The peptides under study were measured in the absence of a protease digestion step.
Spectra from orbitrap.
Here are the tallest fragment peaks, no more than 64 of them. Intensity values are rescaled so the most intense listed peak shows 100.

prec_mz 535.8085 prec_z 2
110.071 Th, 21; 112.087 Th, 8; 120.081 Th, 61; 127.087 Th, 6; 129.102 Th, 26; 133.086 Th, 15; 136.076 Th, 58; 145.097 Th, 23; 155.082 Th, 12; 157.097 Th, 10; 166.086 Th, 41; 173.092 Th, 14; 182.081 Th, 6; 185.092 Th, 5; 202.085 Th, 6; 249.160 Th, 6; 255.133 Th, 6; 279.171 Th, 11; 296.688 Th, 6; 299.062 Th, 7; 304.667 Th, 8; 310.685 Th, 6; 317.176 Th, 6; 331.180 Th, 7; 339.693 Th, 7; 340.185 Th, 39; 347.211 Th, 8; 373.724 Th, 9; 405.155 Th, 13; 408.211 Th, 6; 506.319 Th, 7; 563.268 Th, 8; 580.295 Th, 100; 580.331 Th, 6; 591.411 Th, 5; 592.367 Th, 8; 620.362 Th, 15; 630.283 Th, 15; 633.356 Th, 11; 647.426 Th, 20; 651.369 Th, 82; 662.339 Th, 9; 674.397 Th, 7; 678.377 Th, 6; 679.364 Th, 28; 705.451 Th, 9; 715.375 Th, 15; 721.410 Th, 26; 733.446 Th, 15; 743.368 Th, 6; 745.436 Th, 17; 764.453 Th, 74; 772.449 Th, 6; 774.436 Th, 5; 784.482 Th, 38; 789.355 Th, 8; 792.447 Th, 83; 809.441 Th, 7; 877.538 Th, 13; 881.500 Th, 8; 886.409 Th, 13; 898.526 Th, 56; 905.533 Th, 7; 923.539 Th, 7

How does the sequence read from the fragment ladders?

The precursor ion at m/z 535.8085 carries charge 2+, so its neutral mass is 1069.602 Da.

Take water plus a proton (19.018) as the start and read the y series from the C-terminus:
y1 166.086: +147.068 = F
y2 279.171: +113.085 = L/I
y? 647.426: +368.255 = a gap of unknown composition
y? 784.482: +137.056 = H
y? 898.526: +114.044 = N
From the end of the y ladder to the whole peptide (MH+): 172.08 = maybe A + T; order not shown

Stepping through the b ions from the N-terminus, beginning from a proton (1.007):
b2 173.092: +172.085 = maybe A + T; order not shown
b? 580.295: +407.203 = a gap of unknown composition
b? 679.364: +99.069 = V
b? 792.447: +113.083 = L/I
b? 905.533: +113.086 = L/I
What is left from the last b ion to MH+ less water: 147.07 = F

The complement of y 647.426 lies 156.10 from b 580.295: R

That gives [172.085 Da]NHRVLLF; these steps do not settle the rest. Mass does not tell L from I, so L stands for either.

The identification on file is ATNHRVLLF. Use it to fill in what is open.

AT weighs 172.085, for the gap of 172.085.
The peptide's calculated mass is 1069.603 Da.

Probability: 99%
Labelled peaks: immonium H = 110.071; immonium R-NH3 = 112.087; immonium F = 120.081; a2 = 145.097; b2-H2O = 155.082; y1 = 166.086; b2 = 173.092; y2 = 279.171; b6-H2O++ = 331.180; b6++ = 340.185; internal NHR = 408.211; internal HRVL = 506.319; b5-NH3 = 563.268; b5 = 580.295; y5 = 647.426; a6 = 651.369; b6-NH3 = 662.339; b6 = 679.364; a7 = 764.453; b7-H2O = 774.436; y6 = 784.482; b7 = 792.447; a8 = 877.538; y7-NH3 = 881.500; y7 = 898.526; b8 = 905.533